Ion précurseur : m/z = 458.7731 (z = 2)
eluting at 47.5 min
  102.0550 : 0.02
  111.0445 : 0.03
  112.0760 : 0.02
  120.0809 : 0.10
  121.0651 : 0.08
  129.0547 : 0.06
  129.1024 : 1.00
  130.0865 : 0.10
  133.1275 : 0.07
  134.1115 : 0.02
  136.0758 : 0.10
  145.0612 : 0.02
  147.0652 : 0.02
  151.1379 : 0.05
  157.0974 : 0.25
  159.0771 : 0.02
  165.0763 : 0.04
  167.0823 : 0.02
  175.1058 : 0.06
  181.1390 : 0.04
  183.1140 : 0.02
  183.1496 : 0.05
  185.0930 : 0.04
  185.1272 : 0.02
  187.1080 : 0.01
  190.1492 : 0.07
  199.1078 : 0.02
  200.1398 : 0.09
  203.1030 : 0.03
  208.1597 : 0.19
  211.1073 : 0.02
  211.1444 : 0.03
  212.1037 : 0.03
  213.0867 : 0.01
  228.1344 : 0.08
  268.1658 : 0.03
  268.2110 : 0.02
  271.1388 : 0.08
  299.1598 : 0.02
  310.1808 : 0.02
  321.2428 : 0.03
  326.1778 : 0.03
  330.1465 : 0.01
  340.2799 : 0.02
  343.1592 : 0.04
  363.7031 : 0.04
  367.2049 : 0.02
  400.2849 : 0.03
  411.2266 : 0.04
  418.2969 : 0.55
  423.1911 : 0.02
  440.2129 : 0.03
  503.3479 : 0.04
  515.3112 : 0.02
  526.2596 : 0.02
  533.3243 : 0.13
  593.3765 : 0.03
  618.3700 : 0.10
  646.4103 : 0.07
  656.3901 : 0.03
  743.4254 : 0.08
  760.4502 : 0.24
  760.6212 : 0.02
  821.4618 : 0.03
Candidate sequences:
  GVNLDPLGK[Label:2H(4)] | 99%
Formula: C40H65[2H]4N11O13
Calculated monoisotopic mass: 915.5327 Da
Intensity explained: 70%
Observed mass: 915.532 Da
Order taken from the database: G1-V2
Fragment annotation: 129.1024 a(2); 133.1275 y(1)-H2O; 134.1115 y(1)-NH3; 151.1379 y(1); 157.0974 b(2); 183.1496 internal PL-CO; 185.0930 internal DP-CO; 190.1492 y(2)-H2O; 200.1398 internal NL-CO; 208.1597 y(2); 211.1444 internal PL; 213.0867 internal DP; 228.1344 internal NL; 268.1658 internal PLG; 271.1388 b(3); 321.2428 y(3); 343.1592 internal NLD; 400.2849 y(4)-H2O; 418.2969 y(4); 440.2129 internal NLDP; 515.3112 y(5)-H2O; 533.3243 y(5); 646.4103 y(6); 743.4254 y(7)-NH3; 760.4502 y(7)

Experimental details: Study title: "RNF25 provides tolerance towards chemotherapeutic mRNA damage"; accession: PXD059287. Organism(s): Homo sapiens. Sample details: strain: HAP1; material: cells; dose: 5 µM; time: 4 hours; extract: diGly (ubiquitin remnant) peptide enrichment. Digested with trypsin. Instrument: Q Exactive Plus; fragmentation: HCD.